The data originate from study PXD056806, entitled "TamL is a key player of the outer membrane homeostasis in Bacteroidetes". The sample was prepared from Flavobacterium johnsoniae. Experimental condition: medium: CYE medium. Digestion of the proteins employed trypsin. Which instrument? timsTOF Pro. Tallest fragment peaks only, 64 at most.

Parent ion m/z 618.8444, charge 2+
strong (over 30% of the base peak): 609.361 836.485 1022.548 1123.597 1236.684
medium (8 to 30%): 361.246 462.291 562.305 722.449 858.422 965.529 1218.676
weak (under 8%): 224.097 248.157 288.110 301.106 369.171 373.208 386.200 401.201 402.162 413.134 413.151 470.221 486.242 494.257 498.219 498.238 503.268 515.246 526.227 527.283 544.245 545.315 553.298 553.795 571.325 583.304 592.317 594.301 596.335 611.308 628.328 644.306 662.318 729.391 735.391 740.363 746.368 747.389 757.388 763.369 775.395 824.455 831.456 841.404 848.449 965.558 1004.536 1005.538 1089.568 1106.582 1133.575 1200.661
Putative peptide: LTGENLFTITK, very strong
Molecular formula: C56H93N13O18
Matched intensity: 72%
Bonds covered: 9 of 10
From protein: TonB-linked outer membrane protein, SusC/RagA family (SAMN05444388_101374, A0A1M5GE35)
Residues: 998-1008
Species: Flavobacterium johnsoniae
Neutral mass: 1235.674 Da
Specificity: one end was not made by the enzyme
Order taken from the database: T10-K11
Peak annotations: y2 at 248.157, y3 at 361.246, a4 at 373.208, b4 at 401.201, int. TGEN at 402.162, y4 at 462.291, b5-NH3 at 498.219, y9-NH3 2+ at 503.268, b5 at 515.246, y10-H2O 2+ at 553.298, y10-NH3 2+ at 553.795, y10 2+ at 562.305, y5 at 609.361, b6-NH3 at 611.308, b6 at 628.328, y6 at 722.449, b7-H2O at 757.388, b7 at 775.395, y7 at 836.485, y8 at 965.529, y9-H2O at 1004.536, y9 at 1022.548, y10-NH3 at 1106.582, y10 at 1123.597, precursor at 1236.684